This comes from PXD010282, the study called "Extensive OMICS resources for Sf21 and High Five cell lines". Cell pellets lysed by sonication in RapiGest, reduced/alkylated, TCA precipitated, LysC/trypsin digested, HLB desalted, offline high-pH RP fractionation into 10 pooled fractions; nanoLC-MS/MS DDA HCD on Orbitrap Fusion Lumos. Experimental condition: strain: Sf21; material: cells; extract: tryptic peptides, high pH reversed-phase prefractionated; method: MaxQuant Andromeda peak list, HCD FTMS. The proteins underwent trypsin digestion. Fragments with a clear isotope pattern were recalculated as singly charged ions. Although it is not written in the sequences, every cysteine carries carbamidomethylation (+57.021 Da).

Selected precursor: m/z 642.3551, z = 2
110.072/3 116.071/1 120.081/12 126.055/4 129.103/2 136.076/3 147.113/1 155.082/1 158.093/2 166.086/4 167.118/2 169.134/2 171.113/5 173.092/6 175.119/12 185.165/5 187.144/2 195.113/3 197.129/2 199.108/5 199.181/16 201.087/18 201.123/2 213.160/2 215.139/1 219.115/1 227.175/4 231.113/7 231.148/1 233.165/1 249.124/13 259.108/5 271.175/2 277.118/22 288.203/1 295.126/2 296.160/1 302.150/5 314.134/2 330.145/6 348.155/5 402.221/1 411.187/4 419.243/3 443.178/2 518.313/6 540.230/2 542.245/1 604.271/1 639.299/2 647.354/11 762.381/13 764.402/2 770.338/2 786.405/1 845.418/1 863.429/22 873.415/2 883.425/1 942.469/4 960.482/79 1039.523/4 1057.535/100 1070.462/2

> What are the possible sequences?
{"LIPPTDEVMLR": "high"}

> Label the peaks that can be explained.
mz,ion
158.093,y1-NH3
167.118,internal PP-CO
171.113,internal PT-CO
175.119,y1
195.113,internal PP
199.108,internal PT
199.181,a2
227.175,b2
271.175,y2-NH3
288.203,y2
296.160,internal PPT
314.134,internal PTD
402.221,y3-NH3
411.187,internal PPTD
419.243,y3
443.178,internal PTDE
518.313,y4
540.230,internal PPTDE
542.245,internal PTDEV
639.299,internal PPTDEV
647.354,y5
762.381,y6
845.418,y7-H2O
863.429,y7
942.469,y8-H2O
960.482,y8
1039.523,y9-H2O
1057.535,y9

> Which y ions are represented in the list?
y1, y2, y3, y4, y5, y6, y7, y8 and y9.

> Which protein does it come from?
RRP12-like protein (LOC118274901, A0A9R0EWI9, Spodoptera frugiperda), residues 1082 to 1092 (other genes whose proteins hold it: 1).

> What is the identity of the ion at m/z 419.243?
The ion observed at m/z 419.243 is y3. It represents the last 3 residues (MLR), charge 1+.

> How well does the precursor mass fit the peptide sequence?
From the calculated m/z, 642.3550, an error of +0.1 ppm follows.